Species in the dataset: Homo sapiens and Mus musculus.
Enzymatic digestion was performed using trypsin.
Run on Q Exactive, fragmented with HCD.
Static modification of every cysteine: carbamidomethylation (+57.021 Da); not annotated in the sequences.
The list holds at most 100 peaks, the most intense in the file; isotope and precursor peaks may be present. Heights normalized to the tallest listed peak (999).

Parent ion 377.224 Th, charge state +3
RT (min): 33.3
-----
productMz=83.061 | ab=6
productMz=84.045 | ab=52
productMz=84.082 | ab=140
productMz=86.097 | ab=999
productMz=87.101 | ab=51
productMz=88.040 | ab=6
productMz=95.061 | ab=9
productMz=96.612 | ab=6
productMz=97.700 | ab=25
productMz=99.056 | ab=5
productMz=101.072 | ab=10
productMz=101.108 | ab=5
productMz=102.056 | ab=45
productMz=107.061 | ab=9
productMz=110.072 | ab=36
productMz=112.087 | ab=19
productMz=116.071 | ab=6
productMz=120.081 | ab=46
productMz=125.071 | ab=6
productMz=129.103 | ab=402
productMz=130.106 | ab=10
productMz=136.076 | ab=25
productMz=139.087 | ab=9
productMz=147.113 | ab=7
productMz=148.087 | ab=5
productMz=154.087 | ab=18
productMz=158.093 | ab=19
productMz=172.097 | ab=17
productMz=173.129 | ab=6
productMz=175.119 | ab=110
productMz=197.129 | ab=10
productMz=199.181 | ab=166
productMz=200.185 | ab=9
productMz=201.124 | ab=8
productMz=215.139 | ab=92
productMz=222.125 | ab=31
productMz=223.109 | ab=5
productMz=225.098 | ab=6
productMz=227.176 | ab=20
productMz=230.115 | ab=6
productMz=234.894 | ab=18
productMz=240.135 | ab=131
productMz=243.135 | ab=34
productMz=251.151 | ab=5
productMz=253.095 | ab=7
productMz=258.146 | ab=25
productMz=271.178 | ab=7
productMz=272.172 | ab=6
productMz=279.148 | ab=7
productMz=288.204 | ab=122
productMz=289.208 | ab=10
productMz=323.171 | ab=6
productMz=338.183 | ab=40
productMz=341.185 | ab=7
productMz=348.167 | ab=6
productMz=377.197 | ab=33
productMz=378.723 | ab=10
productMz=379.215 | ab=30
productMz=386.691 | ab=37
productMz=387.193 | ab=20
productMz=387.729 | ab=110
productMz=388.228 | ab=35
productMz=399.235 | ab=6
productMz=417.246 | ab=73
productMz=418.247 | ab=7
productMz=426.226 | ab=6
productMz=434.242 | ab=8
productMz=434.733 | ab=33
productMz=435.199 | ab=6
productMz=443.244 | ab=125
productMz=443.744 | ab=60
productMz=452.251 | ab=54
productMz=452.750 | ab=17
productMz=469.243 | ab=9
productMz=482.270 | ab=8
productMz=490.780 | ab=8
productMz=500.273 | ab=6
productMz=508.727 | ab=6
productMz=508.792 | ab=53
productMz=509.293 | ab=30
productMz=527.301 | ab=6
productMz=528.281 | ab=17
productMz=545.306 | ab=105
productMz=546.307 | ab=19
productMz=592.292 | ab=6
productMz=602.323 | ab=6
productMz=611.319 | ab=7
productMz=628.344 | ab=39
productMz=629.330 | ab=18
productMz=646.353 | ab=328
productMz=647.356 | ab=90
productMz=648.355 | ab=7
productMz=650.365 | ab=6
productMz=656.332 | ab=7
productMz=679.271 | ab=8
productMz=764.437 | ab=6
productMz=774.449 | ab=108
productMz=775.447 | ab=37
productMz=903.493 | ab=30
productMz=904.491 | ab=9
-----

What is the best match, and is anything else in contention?
LLEKTQELR 99%

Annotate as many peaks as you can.
84.045 [E-H2O immonium], 84.082 [K-NH3 immonium], 86.097 [L/I immonium], 87.101 [L/I immonium+i], 101.072 [Q immonium], 101.108 [K immonium], 102.056 [E immonium], 112.087 [R-NH3 immonium], 158.093 [y(1)-NH3], 175.119 [y(1)], 199.181 [a(2)], 200.185 [a(2)+i], 215.139 [int. LE-CO], 227.176 [b(2)], 230.115 [int. TQ], 240.135 [int. EK-H2O], 243.135 [int. LE], 258.146 [int. EK], 271.178 [y(2)-NH3], 288.204 [y(2)], 289.208 [y(2)+i], 379.215 [y(6)-NH3^2], 387.729 [y(6)^2], 388.228 [y(6)^2+i], 399.235 [y(3)-H2O], 417.246 [y(3)], 418.247 [y(3)+i], 443.244 [y(7)-H2O^2], 443.744 [y(7)-H2O^2+i], 452.251 [y(7)^2], 452.750 [y(7)^2+i], 500.273 [y(8)-NH3^2], 508.792 [y(8)^2], 509.293 [y(8)^2+i], 528.281 [y(4)-NH3], 545.306 [y(4)], 546.307 [y(4)+i], 628.344 [y(5)-H2O], 629.330 [y(5)-NH3], 646.353 [y(5)], 647.356 [y(5)+i], 648.355 [y(5)+2i], 774.449 [y(6)], 775.447 [y(6)+i], 903.493 [y(7)], 904.491 [y(7)+i]

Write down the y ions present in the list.
y1, y2, y3, y4, y5, y6, y7 and y8.

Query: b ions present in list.
b2.

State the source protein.
Myosin phosphatase Rho-interacting protein (Q8C8T6, Mus musculus), residues 811 to 819 (not unique: other genes encoding it, 1).